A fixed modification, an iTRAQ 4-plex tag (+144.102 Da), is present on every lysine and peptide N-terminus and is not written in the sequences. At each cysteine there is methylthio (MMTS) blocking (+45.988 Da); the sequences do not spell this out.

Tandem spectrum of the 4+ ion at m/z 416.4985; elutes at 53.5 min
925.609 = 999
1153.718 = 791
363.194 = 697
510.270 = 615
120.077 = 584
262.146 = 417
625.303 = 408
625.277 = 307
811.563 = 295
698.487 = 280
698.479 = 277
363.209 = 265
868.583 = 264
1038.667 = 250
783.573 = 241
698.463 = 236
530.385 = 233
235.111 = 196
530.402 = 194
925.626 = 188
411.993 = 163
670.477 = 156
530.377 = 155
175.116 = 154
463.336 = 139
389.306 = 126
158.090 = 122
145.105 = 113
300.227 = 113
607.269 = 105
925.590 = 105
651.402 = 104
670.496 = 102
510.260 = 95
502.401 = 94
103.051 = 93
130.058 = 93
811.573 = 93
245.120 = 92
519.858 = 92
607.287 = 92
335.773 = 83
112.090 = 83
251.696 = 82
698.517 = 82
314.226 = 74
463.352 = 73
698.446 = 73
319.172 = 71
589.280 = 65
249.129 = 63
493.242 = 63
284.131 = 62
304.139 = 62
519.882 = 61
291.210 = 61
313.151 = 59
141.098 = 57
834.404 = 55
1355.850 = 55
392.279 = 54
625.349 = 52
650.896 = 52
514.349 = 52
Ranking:
  KLPALGGLDFTSR - 98%
Modified residues: only the fixed ones
Share of listed intensity explained: 52%
Backbone bonds with an ion: 10 of 12
Peak annotations:
  158.09 y1-NH3
  175.12 y1
  313.15 y5^2
  314.23 b3^2
  363.19 y3
  389.31 a1
  411.99 prec-H2O^4
  493.24 y4-NH3
  502.40 a2
  510.26 y10-NH3^2
  510.27 y4
  519.86 b8^2
  530.39 b2
  607.29 y5-H2O
  625.30 y5
  650.90 b10^2
  698.48 b4
  783.57 a5
  811.56 b5
  834.40 y8-H2O
  868.58 b6
  925.61 b7
  1153.72 b9

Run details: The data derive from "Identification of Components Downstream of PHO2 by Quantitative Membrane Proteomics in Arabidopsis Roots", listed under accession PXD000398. Species of origin: Arabidopsis thaliana. Root membrane proteins were digested with trypsin, labelled with iTRAQ 4-plex and fractionated by SCX. LC-MS/MS ran on a Waters Q-TOF Premier (replicate 1) or an AB SCIEX TripleTOF 5600 (replicates 2 and 3). Conditions of this sample: material: root; fraction: SCX fraction 48. enzyme=trypsin. The peptides were measured on TripleTOF 5600.